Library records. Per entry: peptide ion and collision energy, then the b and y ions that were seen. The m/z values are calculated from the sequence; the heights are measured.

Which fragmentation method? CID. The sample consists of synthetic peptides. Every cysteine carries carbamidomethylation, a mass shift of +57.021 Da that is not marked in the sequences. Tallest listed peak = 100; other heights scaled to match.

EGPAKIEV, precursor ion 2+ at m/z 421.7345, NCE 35
187.071 4 b2
247.129 32 y2
328.703 48 y6++
360.213 48 y3
363.195 10 b7++
483.256 2 b5
488.308 100 y4
559.345 4 y5
596.340 4 b6
656.398 8 y6
725.383 20 b7

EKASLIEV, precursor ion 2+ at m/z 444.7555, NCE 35
247.129 53 y2
258.145 10 b2
329.182 3 b3
360.213 14 y3
380.234 3 y7++
386.216 78 b7++
416.214 7 b4
473.297 4 y4
529.298 4 b5
560.329 4 y5
631.366 12 y6
642.382 24 b6
771.425 100 b7

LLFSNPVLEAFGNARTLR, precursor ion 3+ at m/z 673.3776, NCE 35
227.175 4 b2
503.283 1 y9++
567.804 1 y10++
575.319 2 b5
624.346 1 y11++
722.407 22 y13++
779.428 7 y14++
822.944 18 y15++
896.479 100 y16++
953.021 4 y17++

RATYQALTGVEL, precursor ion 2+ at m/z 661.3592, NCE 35
261.145 13 y2
329.193 1 b3
346.180 1 b6++
360.213 2 y3
402.722 1 b7++
417.234 9 y4
453.246 3 b8++
481.756 4 b9++
492.257 21 b4
518.282 26 y5
531.291 46 b10++
595.812 100 b11++
620.315 11 b5
631.366 8 y6
691.352 9 b6
702.403 4 y7
804.436 39 b7
830.462 4 y8
905.484 29 b8
962.505 16 b9
993.525 2 y9
1061.574 71 b10
1094.573 2 y10
1190.616 3 b11